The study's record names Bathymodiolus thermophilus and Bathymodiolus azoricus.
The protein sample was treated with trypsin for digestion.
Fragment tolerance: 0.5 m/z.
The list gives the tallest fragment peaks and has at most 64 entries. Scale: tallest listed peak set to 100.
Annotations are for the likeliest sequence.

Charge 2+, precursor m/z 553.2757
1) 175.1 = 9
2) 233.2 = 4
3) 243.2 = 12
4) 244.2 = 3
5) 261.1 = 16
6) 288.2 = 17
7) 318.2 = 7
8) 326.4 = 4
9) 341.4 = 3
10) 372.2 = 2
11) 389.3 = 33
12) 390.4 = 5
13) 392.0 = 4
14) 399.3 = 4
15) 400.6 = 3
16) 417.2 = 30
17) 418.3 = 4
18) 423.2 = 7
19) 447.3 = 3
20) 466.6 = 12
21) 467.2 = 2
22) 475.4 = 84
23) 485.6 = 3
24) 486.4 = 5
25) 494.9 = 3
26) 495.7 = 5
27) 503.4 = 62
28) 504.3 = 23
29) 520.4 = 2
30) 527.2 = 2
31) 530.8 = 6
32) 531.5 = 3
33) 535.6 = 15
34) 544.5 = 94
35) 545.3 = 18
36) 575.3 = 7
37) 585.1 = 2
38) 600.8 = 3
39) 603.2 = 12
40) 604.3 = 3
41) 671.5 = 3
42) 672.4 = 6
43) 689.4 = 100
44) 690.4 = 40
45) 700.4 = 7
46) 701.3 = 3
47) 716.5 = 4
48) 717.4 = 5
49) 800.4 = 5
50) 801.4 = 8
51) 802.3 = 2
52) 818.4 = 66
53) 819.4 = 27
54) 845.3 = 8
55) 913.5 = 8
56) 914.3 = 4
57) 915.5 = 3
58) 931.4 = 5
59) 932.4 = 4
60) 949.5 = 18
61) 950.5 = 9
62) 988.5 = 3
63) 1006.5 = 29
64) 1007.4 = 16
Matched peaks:
  175.1 y1
  243.2 y4-H2O++
  288.2 b3 or y2
  372.2 y3-NH3
  389.3 y3
  390.4 y3 iso1
  417.2 b4
  418.3 b4 iso1
  475.4 y7++
  486.4 y4-NH3
  503.4 y4
  504.3 y4 iso1
  544.5 precursor-H2O++
  575.3 a5
  603.2 b5
  604.3 b5 iso1
  671.5 y5-H2O
  672.4 y5-NH3
  689.4 y5
  690.4 y5 iso1
  700.4 b6-NH3
  701.3 b6-NH3 iso1
  717.4 b6
  801.4 y6-NH3 or b7-NH3
  818.4 y6
  819.4 y6 iso1
  913.5 b8-H2O
  949.5 y7
  950.5 y7 iso1
  988.5 y8-H2O
  1006.5 y8
  1007.4 y8 iso1
Putative peptide: VGMEWNTIR (firm)
Calculated mass: 1104.5386 Da
Mass error: -1.6 ppm
Matched intensity: 82%
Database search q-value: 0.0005
Observed mass: 1104.537 Da
Residues the ladder does not order: T7-I8